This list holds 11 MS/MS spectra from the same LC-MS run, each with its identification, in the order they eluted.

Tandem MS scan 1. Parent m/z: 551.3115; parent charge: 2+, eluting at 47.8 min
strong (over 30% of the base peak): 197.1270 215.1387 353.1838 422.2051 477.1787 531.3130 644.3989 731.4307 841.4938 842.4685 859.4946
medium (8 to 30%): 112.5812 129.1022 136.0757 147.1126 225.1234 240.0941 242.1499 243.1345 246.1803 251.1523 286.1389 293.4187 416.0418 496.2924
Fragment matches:
ion	m/z
y(1) +K	147.11
y(2) +V	246.18
y(5) +GLD	531.31
y(6) +L	644.40
y(7) +S	731.43
y(8) +Q	859.49
b(2) +EL	243.13
y(1)-H2O	129.10
y(8)-NH3	842.47
b(2)-H2O	225.12
b(3)-H2O	353.18
a(2)	215.14
LQ internal	242.15
GLD internal	286.14
Leading candidate: ELQSLGLDVK, 99%

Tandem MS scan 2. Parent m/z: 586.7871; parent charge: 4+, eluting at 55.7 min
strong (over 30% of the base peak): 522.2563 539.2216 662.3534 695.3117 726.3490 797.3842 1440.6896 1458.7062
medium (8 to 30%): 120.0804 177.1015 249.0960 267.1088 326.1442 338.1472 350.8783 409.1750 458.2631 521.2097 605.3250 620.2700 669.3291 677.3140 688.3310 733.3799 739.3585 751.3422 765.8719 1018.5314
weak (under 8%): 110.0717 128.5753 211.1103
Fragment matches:
ion	m/z
y(3) +M[Oxidation]DK	409.18
y(4) +L	522.26
y(5) +F	669.33
y(6) +G	726.35
y(7) +A	797.38
b(2) +EH	267.11
b(3) +A	338.15
b(5) +SN	539.22
b(7) +VG	695.31
b(13)++	688.33
y(4)-CH4SO	458.26
y(5)-CH4SO	605.33
y(6)-CH4SO	662.35
b(2)-H2O	249.10
b(5)-H2O	521.21
b(14)-H2O	1458.71
b(15)-NH3++	765.87
STH internal	326.14
immonium H	110.07
immonium F	120.08
Leading candidate: EHASNVGISTHLETAAGFLM[Oxidation]DK, 90%

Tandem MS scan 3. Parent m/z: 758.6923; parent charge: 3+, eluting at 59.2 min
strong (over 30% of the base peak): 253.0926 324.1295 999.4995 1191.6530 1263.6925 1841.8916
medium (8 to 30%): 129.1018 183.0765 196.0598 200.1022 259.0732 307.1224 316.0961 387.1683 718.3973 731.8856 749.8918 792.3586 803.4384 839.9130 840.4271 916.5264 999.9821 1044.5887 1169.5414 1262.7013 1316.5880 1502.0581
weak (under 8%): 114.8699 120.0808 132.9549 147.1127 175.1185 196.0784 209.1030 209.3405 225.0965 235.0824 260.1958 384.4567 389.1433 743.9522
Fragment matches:
ion	m/z
y(1) +K	147.11
y(2) +I	260.20
y(6)	718.40
y(12)++	731.89
y(14)++ +SE	839.91
y(15) +Y	1841.89
y(17)++ +GV	999.50
y(1)-H2O	129.10
b(2)-H2O	259.07
b(3)-H2O	316.10
Leading candidate: EM[Oxidation]GVYSELHDHEISIEEIK, 90%

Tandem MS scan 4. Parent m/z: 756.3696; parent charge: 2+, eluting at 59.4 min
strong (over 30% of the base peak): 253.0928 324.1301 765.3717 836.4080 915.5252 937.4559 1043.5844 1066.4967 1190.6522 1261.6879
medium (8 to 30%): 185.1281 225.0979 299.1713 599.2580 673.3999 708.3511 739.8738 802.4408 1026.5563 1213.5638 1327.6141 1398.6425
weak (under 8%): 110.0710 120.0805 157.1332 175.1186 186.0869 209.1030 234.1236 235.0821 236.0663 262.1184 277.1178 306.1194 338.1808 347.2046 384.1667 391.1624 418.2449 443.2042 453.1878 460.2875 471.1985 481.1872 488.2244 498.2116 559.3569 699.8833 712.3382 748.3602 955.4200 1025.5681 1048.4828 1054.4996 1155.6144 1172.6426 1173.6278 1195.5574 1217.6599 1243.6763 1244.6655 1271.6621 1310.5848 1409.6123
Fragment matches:
ion	m/z
y(1) +R	175.12
y(2) +Y	338.18
y(3) +C[Carbamidomethyl]	498.21
y(5) +PL	708.35
y(6) +G	765.37
y(7) +A	836.41
y(8) +T	937.46
y(9) +E	1066.50
y(10) +F	1213.56
y(11) +N	1327.61
y(12) +A	1398.64
b(2) +IA	185.13
b(3) +N	299.17
y(3)-NH3	481.19
y(9)-H2O	1048.48
y(10)-H2O	1195.56
y(11)-NH3	1310.58
a(2)	157.13
NFE internal	391.16
immonium F	120.08
Leading candidate: IANFETAGPLC[Carbamidomethyl]YR, 99%

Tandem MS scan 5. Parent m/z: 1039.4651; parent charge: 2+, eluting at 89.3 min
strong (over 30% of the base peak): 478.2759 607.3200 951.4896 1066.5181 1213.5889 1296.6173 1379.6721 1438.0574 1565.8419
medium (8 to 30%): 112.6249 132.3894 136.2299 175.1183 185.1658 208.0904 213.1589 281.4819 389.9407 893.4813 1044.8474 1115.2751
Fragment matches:
ion	m/z
y(1) +R	175.12
y(4) +GFV	478.28
y(5) +E	607.32
y(9)	951.49
y(10) +D	1066.52
y(11) +F	1213.59
b(2) +VL	213.16
y(12)-CH4SO	1296.62
a(2)	185.17
Leading candidate: VLDNEM[Oxidation]M[Oxidation]FDGSSIEGFVR, 90%

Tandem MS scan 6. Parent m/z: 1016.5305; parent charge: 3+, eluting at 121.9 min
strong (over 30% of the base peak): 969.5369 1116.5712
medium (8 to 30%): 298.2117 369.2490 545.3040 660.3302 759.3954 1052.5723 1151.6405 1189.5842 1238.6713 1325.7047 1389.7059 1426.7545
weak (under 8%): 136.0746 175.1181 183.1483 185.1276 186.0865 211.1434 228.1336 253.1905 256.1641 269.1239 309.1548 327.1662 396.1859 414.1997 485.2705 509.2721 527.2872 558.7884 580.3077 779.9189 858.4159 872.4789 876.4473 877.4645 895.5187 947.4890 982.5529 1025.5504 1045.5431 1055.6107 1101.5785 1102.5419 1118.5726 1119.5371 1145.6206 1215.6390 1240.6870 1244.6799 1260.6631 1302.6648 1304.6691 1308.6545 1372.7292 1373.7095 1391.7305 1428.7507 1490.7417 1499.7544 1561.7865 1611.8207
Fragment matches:
ion	m/z
y(1) +R	175.12
y(4) +QIE	545.30
y(5) +D	660.33
y(6) +V	759.40
y(7) +I	872.48
y(8) +P	969.54
y(8)++	485.27
y(9) +M[Oxidation]	1116.57
y(9)++	558.79
y(10) +V	1215.64
y(11) +S	1302.66
y(12) +S	1389.71
y(13) +T	1490.74
y(14) +A	1561.79
b(2) +LA	185.13
b(3) +I	298.21
b(4) +A	369.25
b(9)	895.52
b(10) +S	982.55
b(11) +Y	1145.62
b(12) +V	1244.68
b(13) +Q	1372.73
y(4)-H2O	527.29
y(9)-CH4SO	1052.57
y(10)-CH4SO	1151.64
y(11)-CH4SO	1238.67
y(12)-CH4SO	1325.70
y(13)-CH4SO	1426.75
y(15)-CH4SO	1611.82
PI-CO internal	183.15
NA internal	186.09
PI internal	211.14
VQ internal	228.13
AIA internal	256.16
PTQ-H2O internal	309.15
PTQ internal	327.17
PTQS internal	414.20
immonium Y	136.07
Leading candidate: LAIAPTQSISYVQNATSSVM[Oxidation]PIVDQIER, 99%

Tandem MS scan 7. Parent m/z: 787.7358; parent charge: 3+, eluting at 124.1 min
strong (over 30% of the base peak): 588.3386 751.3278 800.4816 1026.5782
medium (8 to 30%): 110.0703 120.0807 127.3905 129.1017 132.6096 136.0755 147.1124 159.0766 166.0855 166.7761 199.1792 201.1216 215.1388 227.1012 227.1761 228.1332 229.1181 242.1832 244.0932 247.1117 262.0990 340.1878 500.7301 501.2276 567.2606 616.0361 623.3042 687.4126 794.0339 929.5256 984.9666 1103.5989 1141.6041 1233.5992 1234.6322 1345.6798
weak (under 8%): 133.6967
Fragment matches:
ion	m/z
y(1) +K	147.11
y(5)	588.34
y(7) +LV	800.48
y(8) +E	929.53
y(9) +P	1026.58
y(10) +D	1141.60
b(2) +VM[Oxidation]	247.11
b(6)	751.33
y(1)-H2O	129.10
y(2)-H2O	242.18
PEL internal	340.19
immonium F	120.08
Leading candidate: VM[Oxidation]LFDEPTSALDPELVNDVLK, 90%

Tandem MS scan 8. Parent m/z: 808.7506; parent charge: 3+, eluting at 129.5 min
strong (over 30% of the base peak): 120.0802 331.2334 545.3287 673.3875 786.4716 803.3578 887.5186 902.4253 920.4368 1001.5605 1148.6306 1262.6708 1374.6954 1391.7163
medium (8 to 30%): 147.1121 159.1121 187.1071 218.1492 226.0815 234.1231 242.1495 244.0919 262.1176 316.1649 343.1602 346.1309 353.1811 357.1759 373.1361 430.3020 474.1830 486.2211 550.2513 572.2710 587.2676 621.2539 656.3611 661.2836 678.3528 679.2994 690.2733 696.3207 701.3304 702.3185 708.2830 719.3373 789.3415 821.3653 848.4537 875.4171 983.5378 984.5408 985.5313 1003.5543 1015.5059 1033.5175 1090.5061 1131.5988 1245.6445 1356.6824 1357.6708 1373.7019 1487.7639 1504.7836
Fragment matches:
ion	m/z
y(1) +K	147.11
y(2) +A	218.15
y(3) +L	331.23
y(4) +V	430.30
y(5) +D	545.33
y(6) +Q	673.39
y(7) +L	786.47
y(8) +T	887.52
y(9) +N	1001.56
y(10) +F	1148.63
y(11) +N	1262.67
y(12) +E	1391.72
b(2) +VS	187.11
b(5) +FTD	550.25
b(6) +E	679.30
b(8) +QL	920.44
b(9) +I	1033.52
y(6)-NH3	656.36
y(9)-NH3	984.54
y(10)-NH3	1131.60
y(11)-NH3	1245.64
y(12)-H2O	1373.70
y(12)-NH3	1374.70
y(13)-NH3	1487.76
b(3)-H2O	316.16
b(6)-H2O	661.28
b(7)-H2O	789.34
b(8)-H2O	902.43
b(9)-H2O	1015.51
a(2)	159.11
EN-H2O internal	226.08
NF-CO internal	234.12
QL internal	242.15
EN internal	244.09
NF internal	262.12
QDV internal	343.16
IEN internal	357.18
DEQ internal	373.14
TDEQ internal	474.18
DEQL internal	486.22
immonium F	120.08
Leading candidate: VSFTDEQLIENFNTLQDVLAK, 99%

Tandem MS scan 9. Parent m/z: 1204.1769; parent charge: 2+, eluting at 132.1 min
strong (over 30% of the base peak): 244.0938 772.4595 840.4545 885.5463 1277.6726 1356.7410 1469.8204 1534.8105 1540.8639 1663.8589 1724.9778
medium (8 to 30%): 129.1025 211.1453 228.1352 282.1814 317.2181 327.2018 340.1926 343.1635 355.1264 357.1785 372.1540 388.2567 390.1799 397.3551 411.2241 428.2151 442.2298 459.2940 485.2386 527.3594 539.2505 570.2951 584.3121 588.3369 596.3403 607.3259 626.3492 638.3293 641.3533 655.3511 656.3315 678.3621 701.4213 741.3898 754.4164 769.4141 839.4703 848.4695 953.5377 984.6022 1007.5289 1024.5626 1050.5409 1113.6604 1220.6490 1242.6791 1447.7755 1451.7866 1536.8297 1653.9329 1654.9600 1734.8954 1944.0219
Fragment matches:
ion	m/z
y(3) +GIK	317.22
y(4) +A	388.26
y(5) +A	459.29
y(6) +E	588.34
y(7) +L	701.42
y(8) +A	772.46
y(9) +L	885.55
y(10) +V	984.60
y(11) +E	1113.66
y(12) +E	1242.68
y(13) +N	1356.74
y(14) +I	1469.82
y(15) +A	1540.86
y(16) +L	1653.93
y(17) +A	1724.98
b(3) +VVQ	327.20
b(4) +D	442.23
b(5) +Q	570.30
b(7) +IA	754.42
y(1)-H2O	129.10
y(14)-H2O	1451.79
b(12)-NH3	1277.67
VQ internal	228.14
QD internal	244.09
VQD internal	343.16
DQI internal	357.18
QDQ internal	372.15
DQIA internal	428.22
QDQI internal	485.24
Leading candidate: VVQDQIALAINEEVLALEAAGIK, 99%

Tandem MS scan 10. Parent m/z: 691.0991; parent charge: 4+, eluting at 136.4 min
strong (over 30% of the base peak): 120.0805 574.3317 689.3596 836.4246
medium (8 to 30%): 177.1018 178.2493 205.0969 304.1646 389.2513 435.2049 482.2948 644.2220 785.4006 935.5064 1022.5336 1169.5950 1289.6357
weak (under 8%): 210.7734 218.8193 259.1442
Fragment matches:
ion	m/z
y(3) +TIR	389.25
y(5) +GQ	574.33
y(6) +D	689.36
y(7) +F	836.42
y(8) +V	935.51
y(9) +S	1022.53
y(10) +F	1169.60
b(2) +GF	205.10
b(3) +V	304.16
a(2)	177.10
PASLI internal	482.29
immonium F	120.08
Leading candidate: GFVPASLISTDFIEDFSVFDGQTIR, 90%

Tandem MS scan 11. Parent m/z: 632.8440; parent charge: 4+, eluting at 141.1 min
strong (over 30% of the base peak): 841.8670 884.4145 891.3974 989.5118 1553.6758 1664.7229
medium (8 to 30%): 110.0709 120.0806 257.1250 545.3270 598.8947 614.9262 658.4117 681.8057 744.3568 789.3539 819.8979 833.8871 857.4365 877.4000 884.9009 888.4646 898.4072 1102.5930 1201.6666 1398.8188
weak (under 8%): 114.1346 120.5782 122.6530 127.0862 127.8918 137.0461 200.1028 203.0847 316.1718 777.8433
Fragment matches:
ion	m/z
y(5)	545.33
y(6) +L	658.41
y(8) +DD	888.46
y(9) +T	989.51
y(10) +I	1102.59
y(11) +V	1201.67
b(2) +AM	203.08
b(3) +L	316.17
b(7)	744.36
b(8) +I	857.44
GAQ internal	257.13
Leading candidate: AMLEDLAILTGAQVITDDLGLDLK, 90%

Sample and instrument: Species sampled: Staphylococcus aureus. Protease: trypsin. Source instrument: Orbitrap Fusion Lumos.